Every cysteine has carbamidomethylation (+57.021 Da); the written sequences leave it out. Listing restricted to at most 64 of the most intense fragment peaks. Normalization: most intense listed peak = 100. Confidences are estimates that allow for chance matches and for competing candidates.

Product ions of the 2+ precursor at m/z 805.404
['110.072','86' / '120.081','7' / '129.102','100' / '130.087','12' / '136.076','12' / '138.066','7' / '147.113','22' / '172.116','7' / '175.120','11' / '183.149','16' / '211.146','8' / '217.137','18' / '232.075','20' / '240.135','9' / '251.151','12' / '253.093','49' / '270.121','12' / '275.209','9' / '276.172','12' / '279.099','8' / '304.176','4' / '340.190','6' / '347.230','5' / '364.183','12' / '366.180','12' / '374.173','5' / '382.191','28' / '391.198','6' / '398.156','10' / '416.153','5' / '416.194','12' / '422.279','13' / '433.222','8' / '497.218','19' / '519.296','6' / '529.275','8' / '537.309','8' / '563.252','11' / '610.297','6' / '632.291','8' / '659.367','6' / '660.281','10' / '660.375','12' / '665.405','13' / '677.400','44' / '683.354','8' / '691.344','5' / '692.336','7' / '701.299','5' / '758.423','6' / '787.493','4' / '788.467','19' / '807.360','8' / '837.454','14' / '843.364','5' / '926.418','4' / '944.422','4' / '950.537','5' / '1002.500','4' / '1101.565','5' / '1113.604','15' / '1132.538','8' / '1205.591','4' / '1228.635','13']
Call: MLHDYIGDKDFKK
Assignment confidence: 99%
Could also be: n/a
PTMs: none
Molecular formula: C73H112N18O21S
Monoisotopic mass: 1608.7970 Da
Intensity explained: 53%
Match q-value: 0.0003
Measured neutral mass: 1608.793 Da
Order not fixed by the main ion series: M1-L2, G7-D8
Peak annotations:
['110.072','86' [immonium H] / '120.081','7' [immonium F] / '129.102','100' [y1-H2O] / '130.087','12' [y1-NH3] / '136.076','12' [immonium Y] / '138.066','7' [?] / '147.113','22' [y1] / '172.116','7' [?] / '175.120','11' [?] / '183.149','16' [?] / '211.146','8' [?] / '217.137','18' [a2] / '232.075','20' [?] / '240.135','9' [?] / '251.151','12' [?] / '253.093','49' [?] / '270.121','12' [?] / '275.209','9' [y2] / '276.172','12' [?] / '279.099','8' [?] / '304.176','4' [?] / '340.190','6' [?] / '347.230','5' [?] / '364.183','12' [b3-H2O] / '366.180','12' [internal-LHD] / '374.173','5' [?] / '382.191','28' [b3] / '391.198','6' [internal-KDF] / '398.156','10' [?] / '416.153','5' [?] / '416.194','12' [?] / '422.279','13' [y3] / '433.222','8' [?] / '497.218','19' [b4] / '519.296','6' [y4-H2O] / '529.275','8' [?] / '537.309','8' [y4] / '563.252','11' [?] / '610.297','6' [?] / '632.291','8' [a5] / '659.367','6' [?] / '660.281','10' [b5] / '660.375','12' [?] / '665.405','13' [y5] / '677.400','44' [?] / '683.354','8' [y11^2] / '691.344','5' [?] / '692.336','7' [?] / '701.299','5' [?] / '758.423','6' [?] / '787.493','4' [?] / '788.467','19' [?] / '807.360','8' [?] / '837.454','14' [y7] / '843.364','5' [?] / '926.418','4' [?] / '944.422','4' [?] / '950.537','5' [y8] / '1002.500','4' [?] / '1101.565','5' [?] / '1113.604','15' [y9] / '1132.538','8' [?] / '1205.591','4' [?] / '1228.635','13' [y10]]

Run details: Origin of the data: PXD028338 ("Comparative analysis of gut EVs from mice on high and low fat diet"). organism=Mus musculus. Recorded for this sample: material: small intestine-derived extracellular vesicles; treatment: high-fat diet; extract: ultracentrifugation and sucrose cushion EV pellet. Proteolytic enzyme: trypsin. Recorded on Q Exactive HF.